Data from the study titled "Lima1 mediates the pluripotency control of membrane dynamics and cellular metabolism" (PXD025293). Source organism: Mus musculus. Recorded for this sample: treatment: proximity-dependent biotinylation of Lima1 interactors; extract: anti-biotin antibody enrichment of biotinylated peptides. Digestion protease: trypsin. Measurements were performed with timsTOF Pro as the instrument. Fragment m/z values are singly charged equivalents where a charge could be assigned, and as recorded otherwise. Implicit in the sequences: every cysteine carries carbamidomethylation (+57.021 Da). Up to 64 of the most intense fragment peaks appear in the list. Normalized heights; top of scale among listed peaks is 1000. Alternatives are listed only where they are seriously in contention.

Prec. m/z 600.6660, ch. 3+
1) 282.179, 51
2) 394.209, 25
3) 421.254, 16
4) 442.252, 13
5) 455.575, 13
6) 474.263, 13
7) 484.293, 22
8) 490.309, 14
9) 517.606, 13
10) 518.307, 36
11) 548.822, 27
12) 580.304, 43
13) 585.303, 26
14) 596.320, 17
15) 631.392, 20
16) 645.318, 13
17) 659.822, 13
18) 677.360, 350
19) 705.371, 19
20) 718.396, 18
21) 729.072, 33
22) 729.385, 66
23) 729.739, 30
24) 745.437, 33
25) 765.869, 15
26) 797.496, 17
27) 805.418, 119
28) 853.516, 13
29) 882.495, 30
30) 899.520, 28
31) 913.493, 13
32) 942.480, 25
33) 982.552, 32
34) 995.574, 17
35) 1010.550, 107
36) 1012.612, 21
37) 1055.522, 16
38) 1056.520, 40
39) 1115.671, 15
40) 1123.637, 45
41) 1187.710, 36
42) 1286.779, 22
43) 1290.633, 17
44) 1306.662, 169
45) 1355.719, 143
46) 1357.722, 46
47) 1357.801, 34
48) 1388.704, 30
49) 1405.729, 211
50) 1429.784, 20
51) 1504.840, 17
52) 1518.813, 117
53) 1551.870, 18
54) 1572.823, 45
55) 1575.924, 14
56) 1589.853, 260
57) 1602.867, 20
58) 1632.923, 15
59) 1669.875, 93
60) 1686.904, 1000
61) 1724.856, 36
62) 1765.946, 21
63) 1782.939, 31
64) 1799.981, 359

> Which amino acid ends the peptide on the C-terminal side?
R, that is, arginine.

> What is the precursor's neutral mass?
1798.976 Da [(m/z − 1.00728) × 3].

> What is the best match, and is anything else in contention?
{"LPAIVHINHQPYLER": 0.99}

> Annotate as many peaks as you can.
282.179 → b3
394.209 → y6-H2O^2+
421.254 → b8-NH3^2+
518.307 → internal PAIVH
580.304 → y4
585.303 → y9^2+
631.392 → b6
645.318 → y10-NH3^2+
677.360 → y5
805.418 → y6
942.480 → y7
995.574 → b9
1056.520 → y8
1123.637 → b10
1306.662 → y10
1388.704 → y11-NH3
1405.729 → y11
1518.813 → y12
1572.823 → y13-NH3
1589.853 → y13
1669.875 → y14-NH3
1686.904 → y14
1799.981 → precursor